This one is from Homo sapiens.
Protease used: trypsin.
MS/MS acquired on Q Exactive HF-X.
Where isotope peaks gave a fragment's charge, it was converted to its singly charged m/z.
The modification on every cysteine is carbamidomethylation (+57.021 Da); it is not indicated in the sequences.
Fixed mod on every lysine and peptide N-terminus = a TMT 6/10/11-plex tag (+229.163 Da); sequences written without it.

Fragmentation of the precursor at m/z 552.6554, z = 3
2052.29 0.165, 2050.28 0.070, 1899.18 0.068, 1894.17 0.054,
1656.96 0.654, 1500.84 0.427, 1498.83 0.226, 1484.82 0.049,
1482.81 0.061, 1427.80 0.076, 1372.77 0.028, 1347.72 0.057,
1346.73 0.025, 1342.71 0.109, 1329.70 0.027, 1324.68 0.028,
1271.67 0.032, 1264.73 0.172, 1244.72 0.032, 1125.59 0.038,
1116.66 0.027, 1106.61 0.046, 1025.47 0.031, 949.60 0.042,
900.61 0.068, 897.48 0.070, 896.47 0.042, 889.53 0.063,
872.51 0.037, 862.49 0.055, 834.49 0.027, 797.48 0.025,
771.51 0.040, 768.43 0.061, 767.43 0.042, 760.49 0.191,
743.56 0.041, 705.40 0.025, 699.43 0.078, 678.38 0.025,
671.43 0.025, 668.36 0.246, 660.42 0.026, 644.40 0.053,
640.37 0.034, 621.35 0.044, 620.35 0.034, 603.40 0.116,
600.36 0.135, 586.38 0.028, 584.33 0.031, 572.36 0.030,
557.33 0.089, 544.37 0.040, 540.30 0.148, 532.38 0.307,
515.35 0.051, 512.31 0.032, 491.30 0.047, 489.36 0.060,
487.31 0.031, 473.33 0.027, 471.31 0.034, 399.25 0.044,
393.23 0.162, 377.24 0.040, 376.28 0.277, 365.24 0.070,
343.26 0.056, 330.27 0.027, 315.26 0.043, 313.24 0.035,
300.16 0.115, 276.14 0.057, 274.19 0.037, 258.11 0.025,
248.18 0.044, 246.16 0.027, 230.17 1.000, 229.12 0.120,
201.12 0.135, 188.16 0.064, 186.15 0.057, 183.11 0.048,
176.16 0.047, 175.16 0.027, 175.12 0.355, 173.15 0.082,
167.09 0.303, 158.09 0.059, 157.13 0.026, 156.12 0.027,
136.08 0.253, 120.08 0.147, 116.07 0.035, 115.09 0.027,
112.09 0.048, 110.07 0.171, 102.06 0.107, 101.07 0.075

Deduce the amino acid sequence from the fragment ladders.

Precursor m/z 552.6554, charge 3+, neutral mass 1654.944 Da.

y series (read from the C-terminus; start 19.018, water plus a proton):
y1 175.12: +156.10 = R
y2 532.38: +357.26 = K(+229.16)
y4 760.49: +228.11 = a gap that could be D + L/I, or E + V, or M + P
y5 889.53: +129.04 = E
y7 1116.66: +227.13 = a gap that could be A + R, or L/I + N, or Q + V
Step from the final y ion to the whole peptide (MH+): 539.29 = a gap that could be F + Y, after taking off the terminal +229.16

Take a proton (1.007) as the start and read the b series from the N-terminus:
b1 393.23: +392.22 = Y with the terminal +229.16
b2 540.30: +147.07 = F
b3 668.36: +128.06 = Q
b4 767.43: +99.07 = V
b5 896.47: +129.04 = E

Putting the steps together: YFQVE(228.11 Da)KR. This is not a full sequence.

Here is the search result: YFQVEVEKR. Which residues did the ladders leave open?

VE weighs 228.111, for the gap of 228.11.
Its calculated mass is 1654.945 Da, and the precursor gives 1654.944.

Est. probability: 99%
Marked peaks: {"y1": 175.12, "y2": 532.38, "y4": 760.49, "y5": 889.53, "y7": 1116.66, "b1": 393.23, "b2": 540.30, "b3": 668.36, "b4": 767.43, "b5": 896.47, "y1-NH3": 158.09, "y2-NH3": 515.35, "y3-NH3": 644.40, "y5-NH3": 872.51, "a1": 365.24, "a2": 512.31, "a3": 640.37, "internal VEK": 586.38, "immonium Q": 101.07, "immonium E": 102.06, "immonium R-NH3": 112.09, "immonium F": 120.08, "immonium Y": 136.08, "intact tag": 230.17}